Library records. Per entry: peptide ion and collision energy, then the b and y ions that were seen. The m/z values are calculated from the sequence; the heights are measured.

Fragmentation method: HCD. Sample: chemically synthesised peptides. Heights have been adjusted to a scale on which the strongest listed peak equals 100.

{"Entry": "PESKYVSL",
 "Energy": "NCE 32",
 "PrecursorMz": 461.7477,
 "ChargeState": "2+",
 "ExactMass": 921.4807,
 "mz_array": [132.102,219.134,227.103,303.150,314.135,352.684,396.200,442.230,481.266,605.293,609.361,696.393,704.361,791.393,825.435],
 "intensity_array": [61,100,43,11,15,12,8,27,5,44,7,35,36,10,27],
 "annotation": ["y1","y2","b2","b5^2+","b3","b6^2+","b7^2+","b4","y4","b5","y5","y6","b6","b7","y7"]}

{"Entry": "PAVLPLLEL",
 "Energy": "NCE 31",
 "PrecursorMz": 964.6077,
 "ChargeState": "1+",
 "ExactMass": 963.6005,
 "mz_array": [169.097,261.145,268.166,374.229,381.250,478.302,584.365,591.386,697.449,704.471,833.513],
 "intensity_array": [34,4,100,12,41,27,83,29,12,14,8],
 "annotation": ["b2","y2","b3","y3","b4","b5","y5","b6","y6","b7","b8"]}

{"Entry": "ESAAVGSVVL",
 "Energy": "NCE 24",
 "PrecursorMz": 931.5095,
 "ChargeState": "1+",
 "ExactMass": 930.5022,
 "mz_array": [231.170,288.119,359.156,458.225,474.292,515.246,573.361,602.278,644.398,701.346,715.435,800.415],
 "intensity_array": [5,3,22,55,11,20,27,45,8,100,3,62],
 "annotation": ["y2","b3","b4","b5","y5","b6","y6","b7","y7","b8","y8","b9"]}

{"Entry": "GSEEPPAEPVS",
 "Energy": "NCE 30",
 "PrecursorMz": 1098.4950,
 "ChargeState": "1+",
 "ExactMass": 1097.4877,
 "mz_array": [205.118,274.103,302.171,403.146,431.214,500.199,597.251,599.304,668.289,797.331,894.384,993.452],
 "intensity_array": [4,2,41,3,6,73,11,53,30,100,8,16],
 "annotation": ["y2","b3","y3","b4","y4","b5","b6","y6","b7","b8","b9","b10"]}

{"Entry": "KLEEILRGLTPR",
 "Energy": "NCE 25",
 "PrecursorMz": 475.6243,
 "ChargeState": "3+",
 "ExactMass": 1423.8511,
 "mz_array": [242.186,441.774,463.301,470.285,527.822,543.325,592.343,648.885],
 "intensity_array": [2,1,4,100,7,1,35,46],
 "annotation": ["b2","b7^2+","y8^2+","b8^2+","y9^2+","y5","y10^2+","y11^2+"]}

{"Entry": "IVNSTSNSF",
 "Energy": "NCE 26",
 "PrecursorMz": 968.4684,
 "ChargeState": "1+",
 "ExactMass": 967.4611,
 "mz_array": [213.160,253.118,327.203,367.161,414.235,454.193,515.282,555.241,602.314,642.273,716.357,756.316,803.389,855.384],
 "intensity_array": [20,7,57,19,34,22,33,60,25,41,70,100,92,41],
 "annotation": ["b2","y2","b3","y3","b4","y4","b5","y5","b6","y6","b7","y7","b8","y8"]}

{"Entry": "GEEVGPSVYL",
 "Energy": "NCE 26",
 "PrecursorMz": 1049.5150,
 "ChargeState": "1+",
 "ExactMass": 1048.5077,
 "mz_array": [187.071,316.114,394.234,415.182,472.204,578.318,635.340,656.289,734.408,755.357,863.451,918.420],
 "intensity_array": [6,19,7,15,17,100,100,31,37,99,9,53],
 "annotation": ["b2","b3","y3","b4","b5","y5","y6","b7","y7","b8","y8","b9"]}

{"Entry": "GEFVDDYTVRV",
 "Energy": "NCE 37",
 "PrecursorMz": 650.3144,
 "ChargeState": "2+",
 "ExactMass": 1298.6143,
 "mz_array": [187.071,274.187,334.140,373.256,474.303,548.235,637.367,752.394,867.421,966.489,1113.557],
 "intensity_array": [42,13,23,7,16,1,60,41,100,36,13],
 "annotation": ["b2","y2","b3","y3","y4","b5","y5","y6","y7","y8","y9"]}

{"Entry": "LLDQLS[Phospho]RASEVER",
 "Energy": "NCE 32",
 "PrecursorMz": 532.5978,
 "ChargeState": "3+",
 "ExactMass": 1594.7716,
 "mz_array": [175.119,227.175,342.202,403.230,423.725,685.309,690.342,741.851],
 "intensity_array": [42,53,16,20,15,100,19,47],
 "annotation": ["y1","b2","b3","y3","y7^2+","y11^2+","y6","y12^2+"]}

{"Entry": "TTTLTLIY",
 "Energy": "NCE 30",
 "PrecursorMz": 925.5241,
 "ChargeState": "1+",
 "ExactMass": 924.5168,
 "mz_array": [203.103,295.165,304.150,417.234,518.282,631.366,744.450],
 "intensity_array": [44,44,48,59,100,78,19],
 "annotation": ["b2","y2","b3","b4","b5","b6","b7"]}

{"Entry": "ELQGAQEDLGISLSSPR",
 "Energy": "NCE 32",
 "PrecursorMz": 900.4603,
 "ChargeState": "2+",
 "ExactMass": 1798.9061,
 "mz_array": [175.119,243.134,272.172,359.204,371.193,428.214,446.236,499.251,559.320,627.310,646.352,756.352,759.436,816.457,871.379,929.541,1044.568,1173.611,1301.670,1372.707,1429.728,1557.787],
 "intensity_array": [7,10,28,24,15,8,38,9,20,3,95,1,22,100,3,68,58,60,54,21,70,4],
 "annotation": ["y1","b2","y2","y3","b3","b4","y4","b5","y5","b6","y6","b7","y7","y8","b8","y9","y10","y11","y12","y13","y14","y15"]}

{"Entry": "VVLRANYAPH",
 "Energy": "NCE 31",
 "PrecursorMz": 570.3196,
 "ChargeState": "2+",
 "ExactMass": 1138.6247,
 "mz_array": [156.077,199.144,253.130,324.167,327.208,408.740,444.259,468.329,471.251,487.230,492.785,520.785,653.409,672.310,816.473,887.510,941.495,984.562],
 "intensity_array": [35,5,93,5,2,6,5,3,1,1,2,2,6,1,19,100,4,2],
 "annotation": ["y1","b2","y2","y3","b6^2+","b7^2+","b8^2+","b4","y8^2+","y4","b9^2+","y9^2+","b6","y6","b7","b8","y8","b9"]}

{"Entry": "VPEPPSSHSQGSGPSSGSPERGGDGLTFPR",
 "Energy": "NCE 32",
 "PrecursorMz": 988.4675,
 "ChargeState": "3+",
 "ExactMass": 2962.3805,
 "mz_array": [197.128,272.172,326.171,423.224,538.286,690.393,858.919,880.398,887.429,959.456,1023.485,1067.001,1135.531,1137.505,1179.047,1222.563,1271.089,1319.616,1384.137],
 "intensity_array": [4,1,3,1,1,10,1,100,2,4,3,6,3,1,2,2,7,8,3],
 "annotation": ["b2","y2","b3","b4","y10^2+","y6","y17^2+","b19^2+","y18^2+","y20^2+","y21^2+","y22^2+","y23^2+","b24^2+","y24^2+","y25^2+","y26^2+","y27^2+","y28^2+"]}

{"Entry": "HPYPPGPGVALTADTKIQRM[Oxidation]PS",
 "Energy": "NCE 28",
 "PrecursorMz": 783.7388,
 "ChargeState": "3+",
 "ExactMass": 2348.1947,
 "mz_array": [203.103,235.119,350.138,398.182,402.195,438.242,451.730,487.248,488.766,495.235,506.239,543.790,546.279,581.798,594.314,632.322,634.298,649.309,688.864,724.382,747.382,803.383,850.954,858.459,875.477,879.464,902.452,927.991,973.489,976.524,1000.539,1058.049,1086.573,1091.551,1106.575,1162.589,1263.636,1373.685,1376.720,1447.757],
 "intensity_array": [9,56,1,21,3,4,7,8,16,2,4,1,3,2,4,5,8,2,3,3,13,3,1,3,8,5,3,16,6,100,1,31,2,5,6,5,5,3,2,2],
 "annotation": ["y2","b2","y3","b3","b8^2+","y7^2+","b9^2+","b10^2+","y8^2+","b4","y4","b11^2+","y9^2+","y10^2+","b12^2+","y11^2+","y5","b6","y12^2+","y13^2+","y6","b8","y16^2+","b17^2+","y7","y17^2+","b9","y18^2+","b10","y8","b19^2+","y20^2+","b11","y9","y21^2+","y10","y11","b14","y12","y13"]}